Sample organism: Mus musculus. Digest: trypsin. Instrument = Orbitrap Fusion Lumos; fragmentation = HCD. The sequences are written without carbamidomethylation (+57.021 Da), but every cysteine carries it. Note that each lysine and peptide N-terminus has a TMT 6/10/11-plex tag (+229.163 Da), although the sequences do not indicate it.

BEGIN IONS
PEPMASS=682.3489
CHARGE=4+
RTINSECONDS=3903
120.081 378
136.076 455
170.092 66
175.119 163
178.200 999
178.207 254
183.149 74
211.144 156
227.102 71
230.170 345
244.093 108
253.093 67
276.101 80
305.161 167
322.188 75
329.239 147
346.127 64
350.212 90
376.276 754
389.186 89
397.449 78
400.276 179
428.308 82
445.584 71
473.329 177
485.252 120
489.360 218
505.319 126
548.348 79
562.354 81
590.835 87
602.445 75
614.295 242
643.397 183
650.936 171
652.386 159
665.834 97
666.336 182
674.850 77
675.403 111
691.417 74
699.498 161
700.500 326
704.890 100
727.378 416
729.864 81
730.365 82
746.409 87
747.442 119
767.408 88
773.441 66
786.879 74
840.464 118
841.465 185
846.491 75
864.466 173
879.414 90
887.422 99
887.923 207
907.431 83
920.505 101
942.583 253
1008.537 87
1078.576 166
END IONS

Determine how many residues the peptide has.
Its length is 21 residues.

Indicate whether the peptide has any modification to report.
No, none.

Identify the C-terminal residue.
Arginine, R.

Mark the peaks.
175.119 → y1 +R
322.188 → y2 +F
485.252 → y3 +Y
614.295 → y4 +E
727.378 → y5 +I
840.464 → y6 +L
329.239 → b1 +V
428.308 → b2 +V
643.397 → b4 +TN
920.505 → b6 +YN
1078.576 → b8 +SA
665.834 → b10++ +HD
729.864 → b11++ +Q
786.879 → b12++ +N
887.422 → b14++ +SN
305.161 → y2-NH3
120.081 → imm F
136.076 → imm Y
230.170 → cleaved tag
730.365 → b11++ isotope
887.923 → b14++ isotope

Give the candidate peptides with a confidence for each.
VVTNYNSAHDQNSNLLIEYFR
Probability: 99%

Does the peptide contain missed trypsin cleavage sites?
It has none.

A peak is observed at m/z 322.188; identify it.
Peak m/z 322.188 -> y2: the last 2 residues (FR), charge 1+.

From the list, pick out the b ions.
b1, b2, b4, b6, b8, b10, b11, b12 and b14.

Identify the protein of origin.
Protein-glutamine gamma-glutamyltransferase 2 (Tgm2, P21981), residues 297 to 317.